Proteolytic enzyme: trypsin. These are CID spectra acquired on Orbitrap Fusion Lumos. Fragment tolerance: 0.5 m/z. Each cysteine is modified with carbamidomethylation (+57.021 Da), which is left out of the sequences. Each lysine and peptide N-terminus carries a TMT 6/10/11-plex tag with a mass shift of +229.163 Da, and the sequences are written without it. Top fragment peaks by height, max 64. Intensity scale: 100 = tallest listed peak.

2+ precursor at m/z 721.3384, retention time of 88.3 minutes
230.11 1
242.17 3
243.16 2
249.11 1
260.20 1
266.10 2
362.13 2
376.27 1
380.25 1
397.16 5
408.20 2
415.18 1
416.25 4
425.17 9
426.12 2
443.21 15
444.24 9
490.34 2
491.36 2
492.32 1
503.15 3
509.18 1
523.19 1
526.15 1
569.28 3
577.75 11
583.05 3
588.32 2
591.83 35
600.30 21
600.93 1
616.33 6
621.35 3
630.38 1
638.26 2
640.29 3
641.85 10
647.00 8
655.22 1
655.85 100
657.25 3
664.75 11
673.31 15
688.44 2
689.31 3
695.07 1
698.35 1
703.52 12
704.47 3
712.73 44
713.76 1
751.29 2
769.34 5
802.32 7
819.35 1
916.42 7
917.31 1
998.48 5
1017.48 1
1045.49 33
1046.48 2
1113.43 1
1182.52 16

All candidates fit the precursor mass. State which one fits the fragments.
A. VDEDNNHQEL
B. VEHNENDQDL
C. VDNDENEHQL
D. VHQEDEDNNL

VDNDENEHQL, choice C.

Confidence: 99%
Matched peaks: 242.17 y2-18 | 260.20 y2 | 397.16 y3 | 416.25 a2 | 444.24 b2 | 591.83 b8^2+ | 640.29 y5 | 655.85 b9^2+ | 673.31 b4 | 712.73 precursor-18^2+ | 769.34 y6 | 802.32 b5 | 916.42 b6 | 917.31 b6 isotope | 998.48 y8 | 1045.49 b7 | 1046.48 b7 isotope | 1182.52 b8